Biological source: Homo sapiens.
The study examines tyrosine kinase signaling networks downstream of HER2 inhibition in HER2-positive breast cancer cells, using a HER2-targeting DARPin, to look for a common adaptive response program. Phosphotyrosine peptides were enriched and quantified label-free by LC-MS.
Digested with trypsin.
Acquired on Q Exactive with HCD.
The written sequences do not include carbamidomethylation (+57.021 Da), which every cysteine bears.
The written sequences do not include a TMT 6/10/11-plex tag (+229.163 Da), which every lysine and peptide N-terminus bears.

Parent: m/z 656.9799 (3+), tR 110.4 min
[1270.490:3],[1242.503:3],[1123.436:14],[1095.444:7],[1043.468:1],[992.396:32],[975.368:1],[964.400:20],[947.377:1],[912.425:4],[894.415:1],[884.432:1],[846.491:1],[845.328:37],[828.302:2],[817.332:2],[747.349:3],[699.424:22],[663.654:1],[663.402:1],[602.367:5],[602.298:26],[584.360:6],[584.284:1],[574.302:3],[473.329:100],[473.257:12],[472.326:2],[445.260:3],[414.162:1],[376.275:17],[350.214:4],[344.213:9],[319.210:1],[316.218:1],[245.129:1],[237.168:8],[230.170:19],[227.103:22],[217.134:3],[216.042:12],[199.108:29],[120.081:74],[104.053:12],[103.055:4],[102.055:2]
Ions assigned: 102.06 (immonium E) | 104.05 (immonium M) | 120.08 (immonium F) | 199.11 (internal PE-CO) | 216.04 (immonium Y(ph)) | 217.13 (internal FP-CO) | 227.10 (internal PE) | 230.17 (whole tag) | 237.17 (y2²⁺) | 245.13 (internal FP) | 316.22 (a1) | 344.21 (b1) | 350.21 (y4²⁺) | 376.28 (y1) | 445.26 (a2) | 473.26 (b2) | 473.33 (y2) | 574.30 (a3) | 584.28 (b3-H2O) | 584.36 (y3-H2O) | 602.30 (b3) | 602.37 (y3) | 699.42 (y4) | 817.33 (a4) | 828.30 (b4-NH3) | 845.33 (b4) | 846.49 (y5) | 964.40 (a5) | 975.37 (b5-NH3) | 992.40 (b5) | 1095.44 (a6) | 1123.44 (b6)
Peptide matches:
  NEEY(ph)FMFPEPK, probability 0.99
Monoisotopic mass: 1967.9146 Da
Precursor mass error: +1.7 ppm
Intensity explained: 95%
Bonds covered: 10 of 10
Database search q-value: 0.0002
Source protein: Maternal embryonic leucine zipper kinase (MELK, Q14680)
Residues: 435-445
Organism: Homo sapiens
Order not shown by the fragments: none